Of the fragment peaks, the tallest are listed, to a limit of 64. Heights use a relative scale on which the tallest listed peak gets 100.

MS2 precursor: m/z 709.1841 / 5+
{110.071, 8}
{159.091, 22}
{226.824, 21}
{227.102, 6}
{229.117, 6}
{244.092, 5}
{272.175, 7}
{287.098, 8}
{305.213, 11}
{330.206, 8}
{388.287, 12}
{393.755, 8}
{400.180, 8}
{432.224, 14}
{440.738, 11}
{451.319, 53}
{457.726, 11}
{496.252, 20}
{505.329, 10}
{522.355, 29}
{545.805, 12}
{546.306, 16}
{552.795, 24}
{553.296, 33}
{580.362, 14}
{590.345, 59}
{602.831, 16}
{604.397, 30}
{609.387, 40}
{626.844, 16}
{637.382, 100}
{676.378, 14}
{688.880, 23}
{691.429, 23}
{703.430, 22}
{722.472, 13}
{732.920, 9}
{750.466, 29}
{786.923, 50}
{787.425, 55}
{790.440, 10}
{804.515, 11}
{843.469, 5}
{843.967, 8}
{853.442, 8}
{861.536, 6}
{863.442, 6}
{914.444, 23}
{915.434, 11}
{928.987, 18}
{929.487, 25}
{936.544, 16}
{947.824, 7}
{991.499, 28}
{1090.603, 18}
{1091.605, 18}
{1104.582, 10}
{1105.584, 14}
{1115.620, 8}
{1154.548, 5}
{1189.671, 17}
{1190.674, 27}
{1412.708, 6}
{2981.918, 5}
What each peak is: 914.444 [y7] | 457.726 [y7^2] | 786.923 [y10^2] | 843.469 [y11^2] | 590.345 [b3] | 703.430 [b4] | 1115.620 [b8] | 626.844 [b9^2] | 676.378 [b10^2] | 732.920 [b11^2] | 928.987 [b14^2] | 110.071 [immonium H] | 305.213 [whole tag] | 787.425 [y10^2+i] | 843.967 [y11^2+i] | 929.487 [b14^2+i]
Peptide: (tmtpro)-GIDIPDVTHVINYDLPEK(tmtpro)PENYVHR
Confidence: 90%
Alternatives: none in contention
Theoretical neutral mass: 3540.8862 Da; Matched intensity: 29%; Backbone bonds with an ion: 9 of 24; Protein: Putative ATP-dependent RNA helicase (rhlE, Q6MQX8); Taxon: Bdellovibrio bacteriovorus; Order taken from the database: G1-D3, P5-T8, N12-D14, P16-K18, P19-R25

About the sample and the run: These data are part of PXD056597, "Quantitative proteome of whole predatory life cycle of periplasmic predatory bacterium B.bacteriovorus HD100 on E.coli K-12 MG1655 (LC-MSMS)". Sampled organism(s): Bdellovibrio bacteriovorus HD100. The sample: strain: HD100 and K-12 MG1655; material: cell pellet; genotype: wild type; medium: Ca/HEPES buffer. Enzymatic digestion was performed using trypsin. The data come from Orbitrap Fusion Lumos.